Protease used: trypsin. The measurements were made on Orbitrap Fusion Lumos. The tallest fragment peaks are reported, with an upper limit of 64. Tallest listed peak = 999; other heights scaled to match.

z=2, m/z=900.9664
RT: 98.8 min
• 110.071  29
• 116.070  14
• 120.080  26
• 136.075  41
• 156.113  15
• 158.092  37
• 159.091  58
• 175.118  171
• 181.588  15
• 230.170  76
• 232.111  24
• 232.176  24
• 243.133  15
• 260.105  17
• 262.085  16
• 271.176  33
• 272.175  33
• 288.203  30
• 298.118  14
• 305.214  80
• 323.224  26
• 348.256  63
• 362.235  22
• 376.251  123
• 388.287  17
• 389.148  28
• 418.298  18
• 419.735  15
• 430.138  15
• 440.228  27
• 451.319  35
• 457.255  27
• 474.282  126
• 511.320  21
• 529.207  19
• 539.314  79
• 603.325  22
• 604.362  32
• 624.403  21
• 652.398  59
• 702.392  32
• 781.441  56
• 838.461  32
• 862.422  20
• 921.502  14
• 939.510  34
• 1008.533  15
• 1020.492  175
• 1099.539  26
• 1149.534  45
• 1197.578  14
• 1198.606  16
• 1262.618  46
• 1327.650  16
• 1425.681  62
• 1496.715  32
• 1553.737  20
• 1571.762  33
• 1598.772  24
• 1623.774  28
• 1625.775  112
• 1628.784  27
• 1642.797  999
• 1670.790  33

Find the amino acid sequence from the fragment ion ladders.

With m/z 900.9664 and charge 2+, the precursor has a neutral mass of 1799.918 Da.

y series, read from the C-terminus, starting from water plus a proton (19.018):
y1 175.118: +156.100 = R
y2 288.203: +113.085 = L/I
y3 474.282: +186.079 = W
y4 603.325: +129.043 = E
y5 702.392: +99.067 = V
y6 862.422: +160.030 = C(+57.02)
y8 1020.492: +158.070 = a gap, perhaps A + S, or G + T
y9 1149.534: +129.042 = E
y10 1262.618: +113.084 = L/I
y11 1425.681: +163.063 = Y
The last y ion falls 375.24 short of MH+, which corresponds to A with the terminal +304.21

b series, read from the N-terminus, beginning at a proton (1.007):
b1 376.251: +375.244 = A with the terminal +304.21
b2 539.314: +163.063 = Y
b3 652.398: +113.084 = L/I
b4 781.441: +129.043 = E
b5 838.461: +57.020 = G
b6 939.510: +101.049 = T
b7 1099.539: +160.029 = C(+57.02)
b8 1198.606: +99.067 = V
b9 1327.650: +129.044 = E
Mass difference, last b ion to MH+ minus H2O: 455.26 = an unassigned stretch

Peptide: (+304.21)-AYLEGTC(+57.02)VEWLR | calculated mass: 1799.920 Da. The ladders do not distinguish L from I.

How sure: 0.99
Assigned peaks:
m/z 136.075: imm Y
m/z 158.092: y1-NH3
m/z 159.091: imm W
m/z 175.118: y1
m/z 232.111: int(C(+57.02)V-CO)
m/z 243.133: int(LE)
m/z 260.105: int(C(+57.02)V)
m/z 262.085: int(TC(+57.02))
m/z 271.176: y2-NH3
m/z 288.203: y2
m/z 305.214: intact tag
m/z 348.256: a1
m/z 376.251: b1
m/z 389.148: int(C(+57.02)VE)
m/z 457.255: y3-NH3
m/z 474.282: y3
m/z 511.320: a2
m/z 539.314: b2
m/z 603.325: y4
m/z 624.403: a3
m/z 652.398: b3
m/z 702.392: y5
m/z 781.441: b4
m/z 838.461: b5
m/z 862.422: y6
m/z 921.502: b6-H2O
m/z 939.510: b6
m/z 1020.492: y8
m/z 1099.539: b7
m/z 1149.534: y9
m/z 1198.606: b8
m/z 1262.618: y10
m/z 1327.650: b9
m/z 1425.681: y11